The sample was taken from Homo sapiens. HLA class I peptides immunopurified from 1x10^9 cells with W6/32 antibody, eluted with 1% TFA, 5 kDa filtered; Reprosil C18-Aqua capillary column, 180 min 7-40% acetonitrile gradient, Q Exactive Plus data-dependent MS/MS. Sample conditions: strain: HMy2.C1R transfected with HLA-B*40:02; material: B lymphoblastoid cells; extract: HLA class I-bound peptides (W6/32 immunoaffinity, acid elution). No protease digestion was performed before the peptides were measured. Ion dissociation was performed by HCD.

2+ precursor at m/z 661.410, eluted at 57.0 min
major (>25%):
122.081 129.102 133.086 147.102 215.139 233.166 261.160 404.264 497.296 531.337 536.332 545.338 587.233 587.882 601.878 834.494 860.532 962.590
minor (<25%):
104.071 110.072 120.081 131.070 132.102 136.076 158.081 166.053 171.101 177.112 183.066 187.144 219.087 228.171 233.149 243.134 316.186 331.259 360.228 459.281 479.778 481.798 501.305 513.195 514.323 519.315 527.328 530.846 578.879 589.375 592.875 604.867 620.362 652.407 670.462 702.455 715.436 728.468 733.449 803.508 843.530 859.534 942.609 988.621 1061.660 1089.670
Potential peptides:
#1 IFVKTLTGKTIT, probability 0.99
Molecular formula: C62H108N14O17
Monoisotopic mass: 1320.8017 Da
Explained intensity: 49%
Backbone bonds with an ion: 11 of 11
Measured neutral mass: 1320.805 Da
Peak annotations: 261.160 -> b2 | 233.166 -> a2 | 545.338 -> b10^2 | 536.332 -> b10-18^2 | 215.139 -> y2-18 | 834.494 -> y8 | 531.337 -> y10^2 | 601.878 -> b11^2 | 962.590 -> y9 | 860.532 -> b8 | 988.621 -> b9 | 228.171 -> int. VK | 120.081 -> immonium F | 1089.670 -> b10 | 592.875 -> b11-18^2 | 360.228 -> b3 | 501.305 -> y5-18 | 715.436 -> y7-18 | 620.362 -> y6 | 652.407 -> precursor-18^2 | 1061.660 -> y10 | 702.455 -> b6 | 481.798 -> y9^2 | 803.508 -> b7 | 604.867 -> y11^2 | 733.449 -> y7 | 519.315 -> y5 | 233.149 -> y2 | 589.375 -> b5 | 316.186 -> y3-18